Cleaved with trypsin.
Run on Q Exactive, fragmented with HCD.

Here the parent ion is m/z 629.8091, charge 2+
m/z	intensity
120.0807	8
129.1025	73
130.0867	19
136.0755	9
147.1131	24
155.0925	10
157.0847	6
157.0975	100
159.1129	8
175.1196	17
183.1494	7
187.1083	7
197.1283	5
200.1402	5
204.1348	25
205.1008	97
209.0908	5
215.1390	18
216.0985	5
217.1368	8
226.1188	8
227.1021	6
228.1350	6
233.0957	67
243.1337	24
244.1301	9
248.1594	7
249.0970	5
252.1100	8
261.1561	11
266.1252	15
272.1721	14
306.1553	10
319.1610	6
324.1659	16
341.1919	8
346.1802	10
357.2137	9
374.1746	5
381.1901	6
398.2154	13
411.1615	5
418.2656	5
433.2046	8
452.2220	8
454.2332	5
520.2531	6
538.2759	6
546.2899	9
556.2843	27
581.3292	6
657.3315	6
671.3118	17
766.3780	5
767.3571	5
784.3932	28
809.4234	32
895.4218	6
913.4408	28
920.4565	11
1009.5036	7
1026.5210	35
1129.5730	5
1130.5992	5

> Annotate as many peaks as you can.
129.1025 y1-H2O; 130.0867 y1-NH3; 147.1131 y1; 205.1008 a2; 215.1390 int(LE-CO); 233.0957 b2; 243.1337 int(LE); 244.1301 y2-NH3; 252.1100 int(HN); 261.1561 y2; 346.1802 b3; 374.1746 int(MLE); 381.1901 y3-NH3; 398.2154 y3; 411.1615 int(DGTH); 538.2759 y5-H2O; 556.2843 y5; 671.3118 y6; 766.3780 y7-H2O; 784.3932 y7; 895.4218 y8-H2O; 913.4408 y8; 1009.5036 y9-NH3; 1026.5210 y9

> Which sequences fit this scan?
TMLELDGTHNK - secure